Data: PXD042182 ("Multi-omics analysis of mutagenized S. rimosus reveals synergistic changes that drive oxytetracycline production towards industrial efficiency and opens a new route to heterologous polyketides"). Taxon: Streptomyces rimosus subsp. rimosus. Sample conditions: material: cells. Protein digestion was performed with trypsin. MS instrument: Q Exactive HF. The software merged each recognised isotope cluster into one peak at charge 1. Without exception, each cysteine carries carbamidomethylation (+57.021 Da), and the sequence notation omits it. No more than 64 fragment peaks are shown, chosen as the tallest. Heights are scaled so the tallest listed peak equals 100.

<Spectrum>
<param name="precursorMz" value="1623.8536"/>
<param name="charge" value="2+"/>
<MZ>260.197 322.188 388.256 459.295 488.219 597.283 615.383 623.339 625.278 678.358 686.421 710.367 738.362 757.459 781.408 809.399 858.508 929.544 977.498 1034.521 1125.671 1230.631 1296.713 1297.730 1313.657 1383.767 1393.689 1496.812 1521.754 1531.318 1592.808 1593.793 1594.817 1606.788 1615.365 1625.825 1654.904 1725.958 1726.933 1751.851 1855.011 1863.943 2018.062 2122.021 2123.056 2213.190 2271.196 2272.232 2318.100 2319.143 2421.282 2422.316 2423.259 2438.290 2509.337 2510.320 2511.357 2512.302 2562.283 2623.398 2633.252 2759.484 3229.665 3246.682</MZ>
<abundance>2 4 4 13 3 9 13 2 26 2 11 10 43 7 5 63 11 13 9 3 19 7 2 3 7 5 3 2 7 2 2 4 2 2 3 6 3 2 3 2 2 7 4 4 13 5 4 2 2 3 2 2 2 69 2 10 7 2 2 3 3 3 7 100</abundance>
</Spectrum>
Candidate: ADVMAHLAPAGPVYQAGTLSGNPVATAAGVAQLK (99%)
Molecular formula: C143H232N40O44S
Precursor error: +1.8 ppm
Share of listed intensity explained: 82%
Bond coverage: 21 of 33
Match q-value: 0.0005
Species: Streptomyces rimosus
Residues whose order the peaks leave open: A1-A5, P9-A10, P12-V13, G17-L19, G21-N22, P23-V24, G29-V30, L33-K34
Peak identities: 3246.682 -> parent, 2438.290 -> y26, 809.399 -> b8, 738.362 -> b7, 625.278 -> b6, 1125.671 -> y12, 615.383 -> y6, 459.295 -> y4, 929.544 -> y10, 686.421 -> y7, 858.508 -> y9, 710.367 -> a7, 597.283 -> a6, 977.498 -> b10, 757.459 -> y8, 1521.754 -> b15, 1863.943 -> b19, 1230.631 -> b13, 781.408 -> a8, 2213.190 -> y23, 1383.767 -> y15, 322.188 -> internal-AHL, 2122.021 -> b22, 388.256 -> y3, 1393.689 -> b14, 488.219 -> b5, 1654.904 -> y18, 2759.484 -> y29, 1034.521 -> b11, 2421.282 -> y26-NH3, 1725.958 -> y19, 1296.713 -> y14, 260.197 -> y2, 1592.808 -> b16, 2509.337 -> y27